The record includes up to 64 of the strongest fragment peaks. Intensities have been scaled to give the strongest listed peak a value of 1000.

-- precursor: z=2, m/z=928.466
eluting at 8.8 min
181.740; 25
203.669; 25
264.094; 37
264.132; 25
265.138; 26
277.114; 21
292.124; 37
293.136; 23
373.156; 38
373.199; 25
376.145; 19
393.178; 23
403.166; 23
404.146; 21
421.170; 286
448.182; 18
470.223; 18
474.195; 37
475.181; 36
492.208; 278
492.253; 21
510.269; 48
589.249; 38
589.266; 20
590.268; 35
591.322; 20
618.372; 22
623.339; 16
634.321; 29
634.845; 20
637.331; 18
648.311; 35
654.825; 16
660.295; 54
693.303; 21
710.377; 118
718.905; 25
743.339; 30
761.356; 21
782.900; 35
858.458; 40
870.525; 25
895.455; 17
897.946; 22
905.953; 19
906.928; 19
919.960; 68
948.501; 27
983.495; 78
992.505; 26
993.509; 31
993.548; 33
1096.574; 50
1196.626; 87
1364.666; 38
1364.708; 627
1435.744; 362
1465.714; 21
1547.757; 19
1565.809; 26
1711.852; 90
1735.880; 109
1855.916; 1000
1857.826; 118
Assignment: (+57.02)-SFEAPATINSASLHPEK, probability 80%
Ion assignments: a2 264.13, b2 292.12, y3 373.20, a3 393.18, b3-H2O 403.17, b3 421.17, b4-H2O 474.20, b4 492.21, y4-H2O 492.25, y4 510.27, b5 589.27, y5 623.34, y12^2 634.32, b6 660.30, y6 710.38, b7-H2O 743.34, b7 761.36, y15^2 782.90, precursor-NH3^2 919.96, y11 1196.63, y13 1364.71, y14 1435.74, b14-H2O 1465.71, y15-NH3 1547.76, y16 1711.85, precursor 1855.92

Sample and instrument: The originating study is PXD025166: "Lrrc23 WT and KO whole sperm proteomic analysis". Organism of origin: Mus musculus. Peptides were generated by digestion with trypsin. The experiment used timsTOF Pro as its mass spectrometer.